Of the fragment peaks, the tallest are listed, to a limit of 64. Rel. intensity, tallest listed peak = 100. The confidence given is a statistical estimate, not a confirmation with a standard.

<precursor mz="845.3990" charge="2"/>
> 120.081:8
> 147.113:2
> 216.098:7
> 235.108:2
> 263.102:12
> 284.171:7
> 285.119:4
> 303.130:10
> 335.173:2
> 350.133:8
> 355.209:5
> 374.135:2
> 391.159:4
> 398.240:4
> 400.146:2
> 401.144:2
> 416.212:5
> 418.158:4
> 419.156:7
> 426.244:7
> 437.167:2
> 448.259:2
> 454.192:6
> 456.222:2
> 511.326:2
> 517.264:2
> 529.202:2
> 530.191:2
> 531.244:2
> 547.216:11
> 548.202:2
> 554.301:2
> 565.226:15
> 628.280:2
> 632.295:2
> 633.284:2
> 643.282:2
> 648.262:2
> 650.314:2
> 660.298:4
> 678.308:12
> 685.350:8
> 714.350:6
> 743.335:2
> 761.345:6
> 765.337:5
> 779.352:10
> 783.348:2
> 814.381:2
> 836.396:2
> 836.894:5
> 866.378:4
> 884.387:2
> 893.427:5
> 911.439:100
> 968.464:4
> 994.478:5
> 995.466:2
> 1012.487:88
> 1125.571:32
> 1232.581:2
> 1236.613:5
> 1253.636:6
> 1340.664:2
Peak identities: 147.113 (y1) | 284.171 (y2) | 355.209 (y3) | 426.244 (y4) | 554.301 (y5) | 685.350 (y6) | 814.381 (y7) | 911.439 (y8) | 456.222 (y8++) | 1012.487 (y9) | 1125.571 (y10) | 1253.636 (y11) | 1340.664 (y12) | 714.350 (y13++) | 263.102 (b2) | 350.133 (b3) | 437.167 (b4) | 565.226 (b5) | 678.308 (b6) | 779.352 (b7) | 893.427 (y8-H2O) | 994.478 (y9-H2O) | 995.466 (y9-NH3) | 1236.613 (y11-NH3) | 419.156 (b4-H2O) | 547.216 (b5-H2O) | 548.202 (b5-NH3) | 660.298 (b6-H2O) | 761.345 (b7-H2O) | 235.108 (a2) | 650.314 (a6) | 836.396 (precursor-H2O++) | 836.894 (precursor-NH3++) | 216.098 (int(SQ)) | 285.119 (int(SSQ-H2O)) | 303.130 (int(SSQ)) | 416.212 (int(SSQI)) | 418.158 (int(DSSQ)) | 120.081 (immonium F)
Top hit: FDSSQITPEMQAAHK 99%
Modifications: none | Calculated mass: 1688.7828 Da | Precursor mass error: +0.4 ppm | Explained intensity: 87% | Bonds covered: 13 of 14 | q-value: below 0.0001 | Protein match: Uncharacterized protein (NEZAVI_LOCUS7506, A0A9P0H8V3) | Protein positions: 261-275 | Taxon: Nezara viridula | Precursor neutral mass: 1688.783 Da

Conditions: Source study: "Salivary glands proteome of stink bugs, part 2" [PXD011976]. The sample is from Nezara viridula. Recorded for this sample: material: salivary glands; sex and stage: mature female; extract: soluble protein extract, trypsin digest. The enzyme used for digestion was trypsin. The mass spectrometer used for acquisition was Q Exactive Plus.